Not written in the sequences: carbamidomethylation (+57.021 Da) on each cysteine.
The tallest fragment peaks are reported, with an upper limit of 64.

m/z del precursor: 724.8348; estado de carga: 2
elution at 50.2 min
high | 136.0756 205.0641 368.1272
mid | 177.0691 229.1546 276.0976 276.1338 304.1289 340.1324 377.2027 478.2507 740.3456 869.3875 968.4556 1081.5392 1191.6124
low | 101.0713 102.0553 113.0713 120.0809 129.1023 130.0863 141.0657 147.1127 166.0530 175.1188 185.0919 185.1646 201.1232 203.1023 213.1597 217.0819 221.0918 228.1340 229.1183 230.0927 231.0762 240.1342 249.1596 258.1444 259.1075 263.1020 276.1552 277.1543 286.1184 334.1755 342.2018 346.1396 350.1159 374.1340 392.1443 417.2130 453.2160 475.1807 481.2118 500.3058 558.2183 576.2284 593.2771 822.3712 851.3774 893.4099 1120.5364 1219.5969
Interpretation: M[+15.9949]GYLVEFDTTEK (0.99)
PTMs: oxidation on M1
Monoisotopic mass: 1447.6541 Da
Precursor mass error: +0.7 ppm
Explained intensity: 77%
Cleavages seen: 10 of 11
Observed mass: 1447.655 Da
Explained peaks: 147.1127 is y1, 276.1552 is y2, 377.2027 is y3, 478.2507 is y4, 593.2771 is y5, 740.3456 is y6, 869.3875 is y7, 968.4556 is y8, 1081.5392 is y9, 205.0641 is b2, 368.1272 is b3, 481.2118 is b4, 129.1023 is y1-H2O, 130.0863 is y1-NH3, 258.1444 is y2-H2O, 851.3774 is y7-H2O, 141.0657 is b2-CH4SO, 304.1289 is b3-CH4SO, 350.1159 is b3-H2O, 417.2130 is b4-CH4SO, 177.0691 is a2, 340.1324 is a3, 453.2160 is a4, 185.0919 is int. TT-H2O, 185.1646 is int. LV-CO, 201.1232 is int. VE-CO, 203.1023 is int. TT, 213.1597 is int. LV, 217.0819 is int. DT, 221.0918 is int. GY, 229.1183 is int. VE, 249.1596 is int. YL-CO, 263.1020 is int. FD, 277.1543 is int. YL, 334.1755 is int. GYL, 342.2018 is int. LVE, 374.1340 is int. EFD-H2O, 392.1443 is int. EFD, 102.0553 is Imm-E, 120.0809 is Imm-F, 136.0756 is Imm-Y

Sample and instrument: Species of origin: Synechococcus elongatus PCC 7942 = FACHB-805. Isolated thylakoid membranes digested in-solution with trypsin (Rapigest, ammonium bicarbonate), C18 StageTip desalting; nanoLC-MS/MS on a Q Exactive in data-dependent top-10 mode; label-free quantification in Progenesis QI. Conditions of this sample: strain: PCC 7942; material: isolated thylakoid membranes; genotype: wild type; medium: BG11; treatment: growth light (40 µmol photons m-2 s-1); time: 14 days. Enzyme used for proteolysis: trypsin. Instrument = Q Exactive.